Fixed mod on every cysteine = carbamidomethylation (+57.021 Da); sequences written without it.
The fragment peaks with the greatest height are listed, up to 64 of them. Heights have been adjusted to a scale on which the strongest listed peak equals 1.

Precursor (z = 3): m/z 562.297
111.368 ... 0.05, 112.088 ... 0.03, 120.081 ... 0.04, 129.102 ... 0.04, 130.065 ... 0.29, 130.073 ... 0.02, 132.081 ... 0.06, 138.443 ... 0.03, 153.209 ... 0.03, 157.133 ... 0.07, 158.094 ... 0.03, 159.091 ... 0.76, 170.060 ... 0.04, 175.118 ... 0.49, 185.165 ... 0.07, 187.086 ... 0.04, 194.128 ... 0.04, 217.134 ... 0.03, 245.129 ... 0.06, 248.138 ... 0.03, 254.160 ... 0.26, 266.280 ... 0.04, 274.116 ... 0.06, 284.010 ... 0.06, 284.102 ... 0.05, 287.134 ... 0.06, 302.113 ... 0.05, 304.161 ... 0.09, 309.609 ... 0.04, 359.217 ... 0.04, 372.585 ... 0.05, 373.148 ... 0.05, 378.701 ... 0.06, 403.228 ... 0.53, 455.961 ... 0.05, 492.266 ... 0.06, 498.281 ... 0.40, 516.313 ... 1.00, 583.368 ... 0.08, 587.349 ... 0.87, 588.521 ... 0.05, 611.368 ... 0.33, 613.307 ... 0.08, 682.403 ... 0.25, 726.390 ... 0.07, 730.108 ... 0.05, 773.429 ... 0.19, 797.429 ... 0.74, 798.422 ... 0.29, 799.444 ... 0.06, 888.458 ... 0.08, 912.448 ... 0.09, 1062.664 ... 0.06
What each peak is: y1 +R = 175.118, y2 +E = 304.161, y3 +V = 403.228, y4 +L = 516.313, y5 +A = 587.349, y6 +W = 773.429, y7 +D = 888.458, b5 = 613.307, b6 +L = 726.390, b7 +A = 797.429, b8 +D = 912.448, y1-NH3 = 158.094, y2-NH3 = 287.134, y6-NH3 2+ = 378.701, PF-CO internal = 217.134, PF internal = 245.129, PR internal = 254.160, DW-CO internal = 274.116, DW internal = 302.113, ADW internal = 373.148, PRPF internal = 498.281, PRPFL internal = 611.368, PRPFLA internal = 682.403, imm. R-NH3 = 112.088, imm. F = 120.081, imm. W = 159.091
Proposed peptide: DPRPFLADWALVER (confidence 99%)
Formula: C78H117N21O21
Backbone bonds with an ion: 9 of 13
Organism: Homo sapiens
Observed mass: 1683.869 Da
Stretches of unproven order: D1-F5

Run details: Biological source: Homo sapiens. Fragmentation used: HCD.